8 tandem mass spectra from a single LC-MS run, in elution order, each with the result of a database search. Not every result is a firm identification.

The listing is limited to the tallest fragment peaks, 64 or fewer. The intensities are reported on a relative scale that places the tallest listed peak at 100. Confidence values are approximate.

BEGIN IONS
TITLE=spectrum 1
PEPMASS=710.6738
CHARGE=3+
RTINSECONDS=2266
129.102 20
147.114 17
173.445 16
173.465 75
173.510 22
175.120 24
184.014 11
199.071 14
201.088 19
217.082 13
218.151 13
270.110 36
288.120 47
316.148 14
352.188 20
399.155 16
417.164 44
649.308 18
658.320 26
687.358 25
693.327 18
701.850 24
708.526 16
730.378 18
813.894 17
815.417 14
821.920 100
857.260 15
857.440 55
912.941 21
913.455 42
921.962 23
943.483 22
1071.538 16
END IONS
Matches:
1. [+27.9949]-TSAEAPSHHLQQQQQQQR	85%
Formula: C86H136N32O32; Bonds covered: 9 of 17; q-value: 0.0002
Identified fragments: 175.120 [y1], 199.071 [b2-H2O], 201.088 [int(AE)], 217.082 [b2], 270.110 [b3-H2O], 288.120 [b3], 399.155 [b4-H2O], 417.164 [b4], 649.308 [b12-H2O++], 658.320 [b12++], 687.358 [y5], 815.417 [y6], 821.920 [y13++], 857.440 [y14++], 912.941 [y15-H2O++], 913.455 [y15-NH3++], 921.962 [y15++], 943.483 [y7], 1071.538 [y8]

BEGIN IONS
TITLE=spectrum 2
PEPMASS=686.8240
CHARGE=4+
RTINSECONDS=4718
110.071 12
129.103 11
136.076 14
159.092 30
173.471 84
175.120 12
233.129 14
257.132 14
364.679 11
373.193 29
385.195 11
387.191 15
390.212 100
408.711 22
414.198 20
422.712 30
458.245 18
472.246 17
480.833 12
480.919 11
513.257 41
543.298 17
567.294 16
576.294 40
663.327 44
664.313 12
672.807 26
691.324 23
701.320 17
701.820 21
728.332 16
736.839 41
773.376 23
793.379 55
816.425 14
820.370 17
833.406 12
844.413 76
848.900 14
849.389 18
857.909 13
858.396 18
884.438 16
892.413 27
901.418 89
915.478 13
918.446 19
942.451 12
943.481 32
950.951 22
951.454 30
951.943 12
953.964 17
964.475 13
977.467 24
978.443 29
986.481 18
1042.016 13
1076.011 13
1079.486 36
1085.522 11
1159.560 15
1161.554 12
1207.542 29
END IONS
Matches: no confident match

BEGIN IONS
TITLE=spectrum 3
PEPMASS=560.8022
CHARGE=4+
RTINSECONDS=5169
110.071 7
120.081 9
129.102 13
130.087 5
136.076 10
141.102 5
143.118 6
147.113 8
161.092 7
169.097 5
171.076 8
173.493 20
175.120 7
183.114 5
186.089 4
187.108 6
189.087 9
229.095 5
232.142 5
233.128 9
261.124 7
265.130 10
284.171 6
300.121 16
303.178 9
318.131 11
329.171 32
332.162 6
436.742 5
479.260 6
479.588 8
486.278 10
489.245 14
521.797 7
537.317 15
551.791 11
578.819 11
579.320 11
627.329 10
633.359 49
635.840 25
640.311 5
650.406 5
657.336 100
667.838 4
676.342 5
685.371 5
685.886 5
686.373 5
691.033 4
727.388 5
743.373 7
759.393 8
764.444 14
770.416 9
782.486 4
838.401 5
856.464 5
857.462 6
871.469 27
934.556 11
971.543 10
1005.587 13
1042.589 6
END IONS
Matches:
1. DK[+58.0055]LKSELVANNVTLPAGEQR	40%
2. DKLK[+58.0055]SELVANNVTLPAGEQR	30%
Same sequence; the site is what is uncertain.
Identified fragments (first sequence): 141.102 [int(PA-CO)], 169.097 [int(PA)], 175.120 [y1], 186.089 [int(AN)], 229.095 [int(NN)], 303.178 [y2], 329.171 [y6++], 436.742 [b7++], 486.278 [b8++], 489.245 [y4], 521.797 [b9++], 578.819 [b10++], 579.320 [b10++ M+1], 627.329 [b11-NH3++], 635.840 [b11++], 640.311 [y6-NH3], 657.336 [y6], 685.371 [b12++], 727.388 [b13-NH3++], 759.393 [b6], 770.416 [y7], 871.469 [y8], 971.543 [b8], 1042.589 [b9]

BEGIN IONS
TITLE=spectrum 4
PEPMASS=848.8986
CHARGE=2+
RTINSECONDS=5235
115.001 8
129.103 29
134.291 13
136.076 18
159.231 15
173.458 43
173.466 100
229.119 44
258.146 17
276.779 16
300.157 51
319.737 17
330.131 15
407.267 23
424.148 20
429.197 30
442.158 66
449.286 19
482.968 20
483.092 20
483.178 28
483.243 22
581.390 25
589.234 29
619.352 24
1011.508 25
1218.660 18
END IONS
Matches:
1. [+27.9949]-SIAEEQYSDLEKEK	30%
2. S[+27.9949]IAEEQYSDLEKEK	10%
Same sequence; the site is what is uncertain.
Identified fragments (first sequence): 129.103 [y1-H2O], 136.076 [Y immonium], 229.119 [b2], 258.146 [y2-H2O], 300.157 [b3], 330.131 [int(AEE)], 429.197 [b4], 1011.508 [y8]

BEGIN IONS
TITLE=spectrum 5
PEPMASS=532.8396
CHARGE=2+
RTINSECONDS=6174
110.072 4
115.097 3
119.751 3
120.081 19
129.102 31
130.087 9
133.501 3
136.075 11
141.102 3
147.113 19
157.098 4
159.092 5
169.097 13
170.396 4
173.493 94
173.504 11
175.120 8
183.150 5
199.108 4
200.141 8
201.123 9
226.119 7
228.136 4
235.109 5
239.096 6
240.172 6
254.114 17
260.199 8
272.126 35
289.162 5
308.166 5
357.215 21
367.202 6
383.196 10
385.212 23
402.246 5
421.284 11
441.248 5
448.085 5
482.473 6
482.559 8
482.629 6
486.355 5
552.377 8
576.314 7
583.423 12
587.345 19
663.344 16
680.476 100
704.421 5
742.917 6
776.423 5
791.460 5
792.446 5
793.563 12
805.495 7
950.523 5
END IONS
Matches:
1. [+27.9949]-KDLPPLLLK	70%
2. K[+27.9949]DLPPLLLK	15%
Same sequence; the site is what is uncertain.
Identified fragments (first sequence): 129.102 [a1], 130.087 [y1-NH3], 147.113 [y1], 157.098 [b1], 254.114 [b2-H2O], 260.199 [y2], 272.126 [b2], 357.215 [a3], 367.202 [b3-H2O], 385.212 [b3], 421.284 [int(LPPL)], 583.423 [y5], 680.476 [y6], 793.563 [y7], 805.495 [b7]

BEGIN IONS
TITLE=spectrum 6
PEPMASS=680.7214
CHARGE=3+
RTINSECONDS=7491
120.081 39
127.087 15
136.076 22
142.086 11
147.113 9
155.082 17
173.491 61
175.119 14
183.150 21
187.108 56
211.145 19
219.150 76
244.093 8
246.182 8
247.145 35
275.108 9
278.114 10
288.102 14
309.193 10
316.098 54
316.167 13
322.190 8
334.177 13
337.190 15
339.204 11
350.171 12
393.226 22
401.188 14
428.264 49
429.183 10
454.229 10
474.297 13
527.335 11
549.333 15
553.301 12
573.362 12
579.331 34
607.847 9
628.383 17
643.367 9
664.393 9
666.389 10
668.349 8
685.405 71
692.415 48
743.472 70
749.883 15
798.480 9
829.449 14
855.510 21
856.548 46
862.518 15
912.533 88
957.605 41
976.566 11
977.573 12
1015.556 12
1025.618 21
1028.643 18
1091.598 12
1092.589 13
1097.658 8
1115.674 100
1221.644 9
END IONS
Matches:
1. LPLQDVYK[+58.0055]IGGIGTVPVGR	75%
Identified fragments: 136.076 [Y immonium], 175.119 [y1], 183.150 [a2], 211.145 [b2], 339.204 [int(PLQ)], 428.264 [y4], 527.335 [y5], 553.301 [int(PLQDV)], 628.383 [y6], 666.389 [b6], 685.405 [y7], 798.480 [y8], 829.449 [b7], 855.510 [y9], 912.533 [y10], 1015.556 [b8], 1025.618 [y11]

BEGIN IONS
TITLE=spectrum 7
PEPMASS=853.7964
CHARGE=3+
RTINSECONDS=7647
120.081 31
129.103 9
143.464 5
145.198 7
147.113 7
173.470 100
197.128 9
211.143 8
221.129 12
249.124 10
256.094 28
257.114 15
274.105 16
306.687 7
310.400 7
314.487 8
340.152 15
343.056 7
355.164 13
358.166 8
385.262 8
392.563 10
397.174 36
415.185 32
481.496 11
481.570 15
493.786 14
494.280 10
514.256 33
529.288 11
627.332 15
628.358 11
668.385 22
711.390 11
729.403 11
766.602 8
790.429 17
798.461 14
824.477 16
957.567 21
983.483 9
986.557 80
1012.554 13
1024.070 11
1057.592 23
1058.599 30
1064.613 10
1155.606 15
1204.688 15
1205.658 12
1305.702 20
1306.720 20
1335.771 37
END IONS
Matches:
1. [+27.9949]-VETGVLKPGM[+15.9949]VVTFAPVNVTTEVK	40%
Identified fragments: 120.081 [F immonium], 129.103 [y1-H2O], 147.113 [y1], 257.114 [b2], 340.152 [b3-H2O], 358.166 [b3], 397.174 [b4-H2O], 415.185 [b4], 493.786 [y9++], 514.256 [b5], 529.288 [y10++], 627.332 [b6], 790.429 [y7], 986.557 [y9], 1057.592 [y10], 1058.599 [y10 M+1], 1155.606 [b11], 1305.702 [y12]

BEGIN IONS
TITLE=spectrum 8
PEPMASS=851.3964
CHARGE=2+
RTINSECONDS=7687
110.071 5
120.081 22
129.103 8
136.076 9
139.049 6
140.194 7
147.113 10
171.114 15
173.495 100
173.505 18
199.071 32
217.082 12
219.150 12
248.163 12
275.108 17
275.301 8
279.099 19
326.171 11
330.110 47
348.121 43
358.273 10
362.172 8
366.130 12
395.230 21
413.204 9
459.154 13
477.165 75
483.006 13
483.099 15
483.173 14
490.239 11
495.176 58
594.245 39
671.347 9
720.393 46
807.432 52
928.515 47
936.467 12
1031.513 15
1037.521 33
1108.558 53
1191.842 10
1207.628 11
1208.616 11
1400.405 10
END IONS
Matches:
1. [+27.9949]-YSSEVATESPLDFTK	90%
Formula: C75H112N16O29; Bonds covered: 11 of 14; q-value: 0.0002
Identified fragments: 120.081 [F immonium], 129.103 [y1-H2O], 136.076 [Y immonium], 147.113 [y1], 171.114 [int(VA)], 199.071 [int(SE-H2O)], 217.082 [int(SE)], 248.163 [y2], 279.099 [b2], 326.171 [int(PLD)], 348.121 [b3-H2O], 366.130 [b3], 395.230 [y3], 413.204 [int(SPLD)], 477.165 [b4-H2O], 495.176 [b4], 594.245 [b5], 720.393 [y6], 807.432 [y7], 936.467 [y8], 1037.521 [y9], 1108.558 [y10], 1207.628 [y11]

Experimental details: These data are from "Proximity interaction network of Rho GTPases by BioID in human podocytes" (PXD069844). The sample analysed here came from Homo sapiens. Doxycycline-induced BirA-Rho GTPase, 50 uM biotin 16 h, RIPA lysis, streptavidin pulldown, gel stacking band, trypsin digestion, nanoLC 3 h gradient, Orbitrap Fusion HCD, Mascot search. The sample: material: immortalized podocytes, streptavidin pulldown; treatment: BioID bait Cdc42; genotype: wild type. Protein cleavage by trypsin. Tandem mass spectra were obtained on Orbitrap Fusion.